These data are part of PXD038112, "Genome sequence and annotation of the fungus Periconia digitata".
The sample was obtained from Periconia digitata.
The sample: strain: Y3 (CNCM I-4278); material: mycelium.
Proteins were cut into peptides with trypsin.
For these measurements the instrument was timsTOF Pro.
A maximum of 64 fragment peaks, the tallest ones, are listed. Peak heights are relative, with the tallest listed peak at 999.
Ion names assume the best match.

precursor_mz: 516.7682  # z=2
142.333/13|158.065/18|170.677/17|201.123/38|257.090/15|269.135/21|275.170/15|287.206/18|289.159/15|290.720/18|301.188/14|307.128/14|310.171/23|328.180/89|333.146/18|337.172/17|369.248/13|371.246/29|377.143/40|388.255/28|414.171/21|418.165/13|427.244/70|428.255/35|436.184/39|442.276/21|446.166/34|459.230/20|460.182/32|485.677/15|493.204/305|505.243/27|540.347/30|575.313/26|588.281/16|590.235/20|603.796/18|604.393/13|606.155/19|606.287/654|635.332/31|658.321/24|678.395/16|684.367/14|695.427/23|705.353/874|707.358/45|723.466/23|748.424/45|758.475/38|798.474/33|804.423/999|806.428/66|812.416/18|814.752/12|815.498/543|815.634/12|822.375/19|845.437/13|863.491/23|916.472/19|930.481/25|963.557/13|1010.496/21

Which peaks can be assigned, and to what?
201.123 [a2], 310.171 [b3-H2O], 369.248 [int VVLG], 436.184 [y3], 460.182 [int LGC(cam)E], 493.204 [y4], 588.281 [y5-H2O], 606.287 [y5], 705.353 [y6], 804.423 [y7]

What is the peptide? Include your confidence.
DIVVLGC(cam)EK
Match probability: 99%

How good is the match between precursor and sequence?
Theoretical m/z = 516.7733, thus error = -10.0 ppm.

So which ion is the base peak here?
The ion y7 gives the peak at m/z 804.423; it corresponds to the last 7 residues (VVLGCEK), charge 1+.